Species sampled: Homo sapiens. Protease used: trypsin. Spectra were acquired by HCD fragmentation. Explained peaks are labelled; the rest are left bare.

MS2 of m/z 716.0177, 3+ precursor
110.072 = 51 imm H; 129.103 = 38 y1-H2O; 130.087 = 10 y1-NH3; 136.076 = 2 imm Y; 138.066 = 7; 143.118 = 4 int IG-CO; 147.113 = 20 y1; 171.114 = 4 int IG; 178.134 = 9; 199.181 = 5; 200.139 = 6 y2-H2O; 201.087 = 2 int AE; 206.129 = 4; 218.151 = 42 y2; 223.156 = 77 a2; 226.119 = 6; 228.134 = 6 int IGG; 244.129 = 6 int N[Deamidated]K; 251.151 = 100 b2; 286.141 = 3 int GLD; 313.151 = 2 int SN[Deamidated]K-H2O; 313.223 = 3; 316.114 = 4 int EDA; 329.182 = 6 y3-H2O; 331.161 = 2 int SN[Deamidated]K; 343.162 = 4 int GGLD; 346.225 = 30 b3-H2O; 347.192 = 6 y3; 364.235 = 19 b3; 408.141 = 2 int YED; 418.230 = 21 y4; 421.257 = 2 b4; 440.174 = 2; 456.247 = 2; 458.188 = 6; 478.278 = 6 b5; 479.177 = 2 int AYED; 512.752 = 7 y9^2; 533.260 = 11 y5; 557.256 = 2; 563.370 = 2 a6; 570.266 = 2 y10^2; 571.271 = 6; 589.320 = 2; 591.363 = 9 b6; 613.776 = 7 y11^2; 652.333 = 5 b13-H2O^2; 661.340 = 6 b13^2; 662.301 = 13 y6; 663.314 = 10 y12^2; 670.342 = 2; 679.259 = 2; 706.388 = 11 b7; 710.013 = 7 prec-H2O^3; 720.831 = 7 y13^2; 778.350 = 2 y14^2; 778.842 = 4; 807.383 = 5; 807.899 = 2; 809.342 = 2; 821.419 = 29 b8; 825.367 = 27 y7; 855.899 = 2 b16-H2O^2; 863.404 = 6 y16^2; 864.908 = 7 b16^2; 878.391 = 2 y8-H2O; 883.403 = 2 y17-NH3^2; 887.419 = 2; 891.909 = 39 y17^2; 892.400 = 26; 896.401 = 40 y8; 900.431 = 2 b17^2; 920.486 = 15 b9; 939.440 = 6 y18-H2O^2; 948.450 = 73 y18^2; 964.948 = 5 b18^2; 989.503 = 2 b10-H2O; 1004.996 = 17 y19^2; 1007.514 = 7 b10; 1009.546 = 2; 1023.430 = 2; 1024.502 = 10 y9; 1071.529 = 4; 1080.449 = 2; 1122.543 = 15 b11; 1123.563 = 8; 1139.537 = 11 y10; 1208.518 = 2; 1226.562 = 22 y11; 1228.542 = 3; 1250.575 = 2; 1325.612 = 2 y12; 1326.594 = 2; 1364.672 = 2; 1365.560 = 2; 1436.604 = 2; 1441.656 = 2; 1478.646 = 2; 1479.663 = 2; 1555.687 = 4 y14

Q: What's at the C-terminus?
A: K (lysine).

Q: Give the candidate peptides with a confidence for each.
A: HLIGGLDDVSN[Deamidated]KAYEDAEAK
Confidence in the match: confident, 99%

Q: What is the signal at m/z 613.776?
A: The peak at m/z 613.776 is y11^2: the last 11 residues (SNKAYEDAEAK), charge 2+.

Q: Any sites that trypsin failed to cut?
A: 1 found, after K12.